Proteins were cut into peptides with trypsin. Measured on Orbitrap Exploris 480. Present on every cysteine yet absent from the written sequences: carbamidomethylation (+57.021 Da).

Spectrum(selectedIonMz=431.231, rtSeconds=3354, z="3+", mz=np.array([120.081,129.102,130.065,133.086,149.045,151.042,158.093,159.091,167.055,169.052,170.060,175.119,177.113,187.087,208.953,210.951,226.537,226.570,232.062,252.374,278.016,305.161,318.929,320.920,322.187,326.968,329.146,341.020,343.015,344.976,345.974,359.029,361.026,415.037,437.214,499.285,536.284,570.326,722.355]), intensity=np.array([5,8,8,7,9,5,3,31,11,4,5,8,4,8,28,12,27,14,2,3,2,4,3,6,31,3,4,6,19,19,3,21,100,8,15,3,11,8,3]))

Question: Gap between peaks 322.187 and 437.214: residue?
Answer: The gap comes to 115.027. The residue that fits is aspartate (D), residue mass 115.027.

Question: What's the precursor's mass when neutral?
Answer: Evaluating 3 × (m/z − 1.00728) gives 1290.671 Da.

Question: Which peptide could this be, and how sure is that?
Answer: KLGAEAWVDFR - high, 99%

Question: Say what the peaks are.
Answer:
175.119 → y1
322.187 → y2
437.214 → y3
536.284 → y4
722.355 → y5
499.285 → b5
570.326 → b6
158.093 → y1-NH3
305.161 → y2-NH3
177.113 → b4-NH3²⁺
329.146 → int GAEA
120.081 → F immonium
159.091 → W immonium

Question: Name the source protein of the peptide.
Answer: alcohol dehydrogenase (DAEQUDRAFT_725868, A0A165QTF4, Daedalea quercina), residues 328 to 338 (not unique: other genes encoding it, 1).

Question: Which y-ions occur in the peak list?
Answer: y1, y2, y3, y4 and y5.

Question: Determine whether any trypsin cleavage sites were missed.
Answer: 1; cleavage was missed after K1.